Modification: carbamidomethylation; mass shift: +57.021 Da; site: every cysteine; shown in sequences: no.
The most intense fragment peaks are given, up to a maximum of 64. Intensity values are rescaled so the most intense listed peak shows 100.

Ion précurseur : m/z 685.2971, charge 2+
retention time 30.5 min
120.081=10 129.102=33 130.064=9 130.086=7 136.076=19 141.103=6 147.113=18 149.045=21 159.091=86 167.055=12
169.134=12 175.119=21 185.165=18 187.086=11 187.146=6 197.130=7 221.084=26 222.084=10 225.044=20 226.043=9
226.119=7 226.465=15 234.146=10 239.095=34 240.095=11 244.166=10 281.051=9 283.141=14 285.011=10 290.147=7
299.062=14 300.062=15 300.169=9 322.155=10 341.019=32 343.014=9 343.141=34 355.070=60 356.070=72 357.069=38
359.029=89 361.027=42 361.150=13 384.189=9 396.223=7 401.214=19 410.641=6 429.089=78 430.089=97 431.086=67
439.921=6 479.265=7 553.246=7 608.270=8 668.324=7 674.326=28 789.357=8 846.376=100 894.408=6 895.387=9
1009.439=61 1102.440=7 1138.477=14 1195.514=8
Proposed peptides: {"SSWYGDCLPER": "very high, 99%"}
Modifications: only the fixed ones; Elemental formula: C59H84N16O20S; Explained intensity: 27%; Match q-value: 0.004; Order not fixed by the main ion series: C7-L8, P9-E10
Peak annotations: 846.376 y7, 159.091 Imm-W, 1009.439 y8, 343.141 b3-H2O, 674.326 y5, 175.119 y1, 136.076 Imm-Y, 401.214 y3, 361.150 b3, 384.189 y3-NH3, 1195.514 y9, 789.357 y6

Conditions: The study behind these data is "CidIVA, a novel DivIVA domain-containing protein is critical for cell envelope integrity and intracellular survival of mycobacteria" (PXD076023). The peptides come from proteins digested with trypsin. Fragmentation was carried out by HCD, with orbitrap as the instrument.